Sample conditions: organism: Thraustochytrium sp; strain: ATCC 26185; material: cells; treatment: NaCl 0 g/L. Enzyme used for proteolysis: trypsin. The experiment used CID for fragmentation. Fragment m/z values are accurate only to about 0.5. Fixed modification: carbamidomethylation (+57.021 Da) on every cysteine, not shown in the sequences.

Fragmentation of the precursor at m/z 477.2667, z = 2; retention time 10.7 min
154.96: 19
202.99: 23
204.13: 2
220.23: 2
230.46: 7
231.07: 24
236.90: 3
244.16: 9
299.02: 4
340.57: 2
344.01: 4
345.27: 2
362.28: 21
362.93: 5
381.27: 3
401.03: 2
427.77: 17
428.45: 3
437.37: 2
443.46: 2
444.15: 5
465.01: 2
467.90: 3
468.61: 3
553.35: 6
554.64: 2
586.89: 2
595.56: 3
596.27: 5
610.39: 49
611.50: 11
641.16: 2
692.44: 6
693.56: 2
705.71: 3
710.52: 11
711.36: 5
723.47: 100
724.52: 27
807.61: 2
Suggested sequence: VMLGATHPK (confidence 99%)
Molecular formula: C42H72N12O11S
Calculated monoisotopic mass: 952.5164 Da
Share of listed intensity explained: 72%
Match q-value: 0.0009
Stretches of unproven order: A5-T6, P8-K9
Peak identities:
ion	m/z
b2	231.07
y2	244.16
y7(2+)	362.28
y3	381.27
y8(2+)	427.77
y5	553.35
y6	610.39
y6 13C	611.50
b7-H2O	692.44
b7-H2O 13C	693.56
b7	710.52
b7 13C	711.36
y7	723.47
y7 13C	724.52